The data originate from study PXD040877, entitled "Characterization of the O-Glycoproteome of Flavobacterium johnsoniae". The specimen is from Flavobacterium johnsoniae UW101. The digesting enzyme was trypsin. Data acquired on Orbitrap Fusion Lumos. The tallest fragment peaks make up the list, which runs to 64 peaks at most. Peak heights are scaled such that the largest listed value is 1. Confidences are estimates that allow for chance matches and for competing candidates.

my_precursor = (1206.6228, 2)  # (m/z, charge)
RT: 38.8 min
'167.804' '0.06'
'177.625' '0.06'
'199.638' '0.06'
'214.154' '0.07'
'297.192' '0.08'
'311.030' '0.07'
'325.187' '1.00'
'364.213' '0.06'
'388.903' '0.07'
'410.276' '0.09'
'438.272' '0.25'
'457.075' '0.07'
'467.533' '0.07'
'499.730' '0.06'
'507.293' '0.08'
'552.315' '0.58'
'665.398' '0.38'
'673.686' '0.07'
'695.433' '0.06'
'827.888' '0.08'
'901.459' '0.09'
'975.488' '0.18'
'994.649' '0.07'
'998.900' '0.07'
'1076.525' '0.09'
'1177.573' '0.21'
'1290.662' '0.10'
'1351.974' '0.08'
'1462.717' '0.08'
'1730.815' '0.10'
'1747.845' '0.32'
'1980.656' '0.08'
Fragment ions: y10 (975.488) | y11 +T (1076.525) | y12 +T (1177.573) | y13 +I (1290.662) | y15 +GD (1462.717) | y18 +PTS (1747.845) | b3 +(+26.02)-LGQ (325.187) | b4 +L (438.272) | b5 +N (552.315) | b6 +L (665.398) | y18-NH3 (1730.815) | a3 (297.192) | a4 (410.276)
Putative peptide: (+26.02)-LGQLNLPTSGDITTGQANSSNVAK (prob. 40%)
Precursor neutral mass: 2411.231 Da